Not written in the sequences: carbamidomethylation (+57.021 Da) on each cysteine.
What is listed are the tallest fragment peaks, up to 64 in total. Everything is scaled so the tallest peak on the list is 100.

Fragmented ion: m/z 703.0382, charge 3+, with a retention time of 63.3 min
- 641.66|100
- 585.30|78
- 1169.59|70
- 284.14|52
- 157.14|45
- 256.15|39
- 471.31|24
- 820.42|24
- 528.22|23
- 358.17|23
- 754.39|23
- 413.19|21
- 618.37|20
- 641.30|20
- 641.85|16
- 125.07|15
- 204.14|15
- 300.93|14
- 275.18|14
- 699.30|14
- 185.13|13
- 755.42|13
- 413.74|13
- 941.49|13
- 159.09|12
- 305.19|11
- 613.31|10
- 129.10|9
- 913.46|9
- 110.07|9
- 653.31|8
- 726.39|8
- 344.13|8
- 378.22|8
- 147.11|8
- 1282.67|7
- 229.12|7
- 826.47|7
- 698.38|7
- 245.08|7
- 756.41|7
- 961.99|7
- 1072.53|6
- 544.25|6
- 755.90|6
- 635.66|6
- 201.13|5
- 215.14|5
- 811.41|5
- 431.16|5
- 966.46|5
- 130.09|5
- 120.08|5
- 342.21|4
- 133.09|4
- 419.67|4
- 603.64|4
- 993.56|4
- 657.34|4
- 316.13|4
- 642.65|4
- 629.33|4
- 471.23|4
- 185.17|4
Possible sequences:
- ALPWEDLLPMDAHFPVAGK	0.99
Explained intensity: 84%
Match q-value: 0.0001
Protein: Class I SAM-dependent RNA methyltransferase (RAK27_17705, A0AAW9JYW0)
Location: 79-97
Taxon: Carnobacterium maltaromaticum
Observed mass: 2106.093 Da
Stretches of unproven order: A1-L2, F14-V16
Peak assignments: 110.07 (Imm-H); 120.08 (Imm-F); 129.10 (y1-H2O); 130.09 (y1-NH3); 147.11 (y1); 157.14 (a2); 159.09 (Imm-W); 185.13 (b2); 201.13 (DL-CO internal); 204.14 (y2); 229.12 (DL internal); 245.08 (ED internal); 256.15 (PW-CO internal); 275.18 (y3); 284.14 (PW internal); 316.13 (WE internal); 342.21 (DLL internal); 344.13 (PMD internal); 358.17 (EDL internal); 378.22 (y7++); 413.19 (PWE internal); 413.74 (y8++); 431.16 (WED internal); 528.22 (PWED internal); 544.25 (WEDL internal); 585.30 (y11++); 618.37 (y6); 641.30 (PWEDL internal); 641.66 (y17+++); 641.85 (y12++); 698.38 (y13++); 699.30 (PMDAHF internal); 754.39 (PWEDLL internal); 755.42 (y7); 755.90 (y14++); 811.41 (y15-H2O++); 820.42 (y15++); 826.47 (y8); 913.46 (y16++); 941.49 (y9); 961.99 (y17++); 1072.53 (y10); 1169.59 (y11); 1282.67 (y12)

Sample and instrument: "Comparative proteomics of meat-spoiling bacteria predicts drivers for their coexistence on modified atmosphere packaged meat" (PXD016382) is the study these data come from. Sample conditions: material: bacterial cells; medium: meat simulation medium; time: exponential growth phase. Protein digestion was performed with trypsin. Spectra were recorded on Q Exactive HF-X using HCD fragmentation.